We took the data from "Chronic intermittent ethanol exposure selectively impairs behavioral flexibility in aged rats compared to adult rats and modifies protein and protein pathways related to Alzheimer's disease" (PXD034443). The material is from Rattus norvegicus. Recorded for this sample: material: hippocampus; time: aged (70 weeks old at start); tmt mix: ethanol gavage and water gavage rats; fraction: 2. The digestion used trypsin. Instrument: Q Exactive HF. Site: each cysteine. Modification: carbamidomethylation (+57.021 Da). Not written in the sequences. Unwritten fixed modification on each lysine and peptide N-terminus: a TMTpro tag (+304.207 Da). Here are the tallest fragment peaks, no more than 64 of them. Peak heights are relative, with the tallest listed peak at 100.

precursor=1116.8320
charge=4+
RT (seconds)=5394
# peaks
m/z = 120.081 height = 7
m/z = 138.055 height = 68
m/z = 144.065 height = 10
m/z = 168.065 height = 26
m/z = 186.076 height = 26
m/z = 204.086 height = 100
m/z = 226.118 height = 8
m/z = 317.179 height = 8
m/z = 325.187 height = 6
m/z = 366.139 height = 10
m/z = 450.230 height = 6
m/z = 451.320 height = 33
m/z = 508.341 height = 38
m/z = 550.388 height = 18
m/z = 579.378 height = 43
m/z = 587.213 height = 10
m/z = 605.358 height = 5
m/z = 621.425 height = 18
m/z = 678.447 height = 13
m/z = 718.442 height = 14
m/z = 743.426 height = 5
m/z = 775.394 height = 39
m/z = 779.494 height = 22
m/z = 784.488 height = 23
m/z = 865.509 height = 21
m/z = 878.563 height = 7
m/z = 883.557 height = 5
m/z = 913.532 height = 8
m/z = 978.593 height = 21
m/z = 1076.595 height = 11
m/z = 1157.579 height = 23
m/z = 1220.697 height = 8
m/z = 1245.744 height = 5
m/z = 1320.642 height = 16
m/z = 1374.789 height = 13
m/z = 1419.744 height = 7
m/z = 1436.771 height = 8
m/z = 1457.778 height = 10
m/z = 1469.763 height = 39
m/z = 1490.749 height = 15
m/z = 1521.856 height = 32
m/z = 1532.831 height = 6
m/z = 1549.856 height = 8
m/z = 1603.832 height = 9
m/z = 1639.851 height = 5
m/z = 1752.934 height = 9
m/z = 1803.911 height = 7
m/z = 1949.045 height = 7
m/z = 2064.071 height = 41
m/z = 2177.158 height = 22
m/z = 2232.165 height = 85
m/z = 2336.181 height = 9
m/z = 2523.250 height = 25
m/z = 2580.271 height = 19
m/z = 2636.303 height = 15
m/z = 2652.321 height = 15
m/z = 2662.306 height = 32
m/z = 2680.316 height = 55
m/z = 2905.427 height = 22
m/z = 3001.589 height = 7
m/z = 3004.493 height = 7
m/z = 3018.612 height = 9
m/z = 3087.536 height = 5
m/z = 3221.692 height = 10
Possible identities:
  EKLEHEFPGCLDICGEGTPQVTGFFEVTVAGK, probability 90%
Theoretical neutral mass: 4463.2963 Da
Bonds covered: 14 of 31
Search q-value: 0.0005
Taxon: Rattus norvegicus
Precursor neutral mass: 4463.299 Da
Residues the ladder does not order: E1-H5, P8-L11, C14-E16, T18-E26
Marked peaks:
- y1, 451.320
- y2, 508.341
- y3, 579.378
- y4, 678.447
- y5, 779.494
- y6, 878.563
- b5, 1245.744
- b6, 1374.789
- b7, 1521.856
- b11, 1949.045
- b12, 2064.071
- b13, 2177.158
- b16, 2523.250
- b17, 2580.271
- PQV internal, 325.187
- imm F, 120.081